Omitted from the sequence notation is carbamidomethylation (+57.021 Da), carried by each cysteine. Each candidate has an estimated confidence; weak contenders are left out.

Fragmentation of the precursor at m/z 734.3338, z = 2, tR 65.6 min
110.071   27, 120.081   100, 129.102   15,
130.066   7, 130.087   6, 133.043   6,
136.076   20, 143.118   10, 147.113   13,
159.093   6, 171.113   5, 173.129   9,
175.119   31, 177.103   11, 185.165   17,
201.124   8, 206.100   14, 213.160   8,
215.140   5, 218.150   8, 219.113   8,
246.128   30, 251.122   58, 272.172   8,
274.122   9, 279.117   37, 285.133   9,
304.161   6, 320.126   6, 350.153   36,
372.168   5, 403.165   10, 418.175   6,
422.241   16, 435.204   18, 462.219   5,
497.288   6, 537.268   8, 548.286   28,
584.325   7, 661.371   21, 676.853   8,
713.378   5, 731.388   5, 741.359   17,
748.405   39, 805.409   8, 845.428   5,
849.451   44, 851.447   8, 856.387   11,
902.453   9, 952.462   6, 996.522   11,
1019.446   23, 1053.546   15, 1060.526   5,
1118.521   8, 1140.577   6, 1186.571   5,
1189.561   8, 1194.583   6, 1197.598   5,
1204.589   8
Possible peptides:
  MFAVYDGFDGFAK | 99%
Calculated mass: 1466.6540 Da
Mass error: -0.7 ppm
Matched intensity: 45%
Cleavages seen: 9 of 12
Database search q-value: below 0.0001
Source protein: ATP-dependent 6-phosphofructokinase, platelet type (PFKP, P47859)
Protein's organism: Oryctolagus cuniculus
Neutral mass: 1466.653 Da
Order not fixed by the main ion series: M1-F2, G7-F8, G10-F11
Peak identities:
F immonium	120.081
a2	251.122
b2	279.117
b3	350.153
y9	1019.446
Y immonium	136.076
y7	741.359
y4	422.241
y1-H2O	129.102
y1	147.113
y8	856.387
AV-CO internal	143.118
y11	1189.561
FA internal	219.113
y2-NH3	201.124
y5	537.268
y10	1118.521
y2	218.150
y1-NH3	130.087
DGF internal	320.126
AV internal	171.113

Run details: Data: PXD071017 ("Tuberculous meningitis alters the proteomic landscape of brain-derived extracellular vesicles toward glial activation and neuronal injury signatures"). Sample source (organism): Oryctolagus cuniculus. Sample details: material: brain-derived extracellular vesicles. Protease used: trypsin. Data acquired on Orbitrap Exploris 240.